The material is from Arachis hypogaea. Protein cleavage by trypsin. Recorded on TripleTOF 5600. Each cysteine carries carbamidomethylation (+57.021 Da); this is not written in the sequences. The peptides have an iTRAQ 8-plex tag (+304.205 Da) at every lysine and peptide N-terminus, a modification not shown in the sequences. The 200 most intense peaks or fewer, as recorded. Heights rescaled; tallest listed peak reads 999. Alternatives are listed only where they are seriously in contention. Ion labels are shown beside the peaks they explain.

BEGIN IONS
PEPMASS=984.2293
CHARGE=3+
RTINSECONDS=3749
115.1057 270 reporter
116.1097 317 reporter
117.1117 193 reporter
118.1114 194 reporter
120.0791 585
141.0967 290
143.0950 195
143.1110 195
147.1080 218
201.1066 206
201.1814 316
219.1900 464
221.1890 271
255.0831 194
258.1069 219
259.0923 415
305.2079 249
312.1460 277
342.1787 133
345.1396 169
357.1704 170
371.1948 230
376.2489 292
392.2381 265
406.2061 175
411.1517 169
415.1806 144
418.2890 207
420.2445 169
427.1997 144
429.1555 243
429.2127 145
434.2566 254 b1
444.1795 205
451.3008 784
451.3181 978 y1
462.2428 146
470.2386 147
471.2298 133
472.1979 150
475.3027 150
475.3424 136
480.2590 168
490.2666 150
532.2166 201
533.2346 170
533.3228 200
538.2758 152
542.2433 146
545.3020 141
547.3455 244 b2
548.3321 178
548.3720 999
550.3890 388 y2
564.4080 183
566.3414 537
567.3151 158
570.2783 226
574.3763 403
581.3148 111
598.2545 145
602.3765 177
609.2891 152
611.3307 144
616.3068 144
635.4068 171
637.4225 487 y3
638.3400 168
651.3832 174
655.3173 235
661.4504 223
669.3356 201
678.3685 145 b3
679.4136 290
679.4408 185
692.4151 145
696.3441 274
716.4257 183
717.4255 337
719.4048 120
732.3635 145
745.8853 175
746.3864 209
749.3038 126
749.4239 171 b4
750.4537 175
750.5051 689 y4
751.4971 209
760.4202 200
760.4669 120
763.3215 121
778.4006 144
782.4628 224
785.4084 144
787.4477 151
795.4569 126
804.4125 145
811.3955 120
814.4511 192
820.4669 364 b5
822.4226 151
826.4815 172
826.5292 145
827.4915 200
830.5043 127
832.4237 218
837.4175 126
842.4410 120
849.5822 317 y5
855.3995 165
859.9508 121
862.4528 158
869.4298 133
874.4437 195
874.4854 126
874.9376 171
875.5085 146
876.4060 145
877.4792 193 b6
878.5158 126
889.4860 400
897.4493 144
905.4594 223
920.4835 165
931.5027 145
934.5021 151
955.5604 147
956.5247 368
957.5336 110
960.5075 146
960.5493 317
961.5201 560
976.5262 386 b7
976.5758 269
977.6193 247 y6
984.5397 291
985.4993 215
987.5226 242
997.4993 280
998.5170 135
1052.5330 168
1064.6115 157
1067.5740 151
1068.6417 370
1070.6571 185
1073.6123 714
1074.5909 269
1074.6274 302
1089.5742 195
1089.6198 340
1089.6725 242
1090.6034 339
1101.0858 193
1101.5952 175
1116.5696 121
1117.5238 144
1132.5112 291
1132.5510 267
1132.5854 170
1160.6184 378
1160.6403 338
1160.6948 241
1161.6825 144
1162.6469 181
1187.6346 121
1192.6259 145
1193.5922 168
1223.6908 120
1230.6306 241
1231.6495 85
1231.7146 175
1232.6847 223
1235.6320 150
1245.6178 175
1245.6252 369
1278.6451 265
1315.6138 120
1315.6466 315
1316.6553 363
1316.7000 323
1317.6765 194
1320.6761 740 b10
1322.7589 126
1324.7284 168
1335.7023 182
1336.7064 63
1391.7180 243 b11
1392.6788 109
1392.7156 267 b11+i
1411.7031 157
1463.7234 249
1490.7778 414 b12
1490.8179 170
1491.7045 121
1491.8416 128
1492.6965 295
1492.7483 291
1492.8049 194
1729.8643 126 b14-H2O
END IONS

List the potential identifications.
ELMAAGVSQEAVQELLQVLSVK
Confidence in the match: 99%

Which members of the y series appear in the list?
y1, y2, y3, y4, y5 and y6.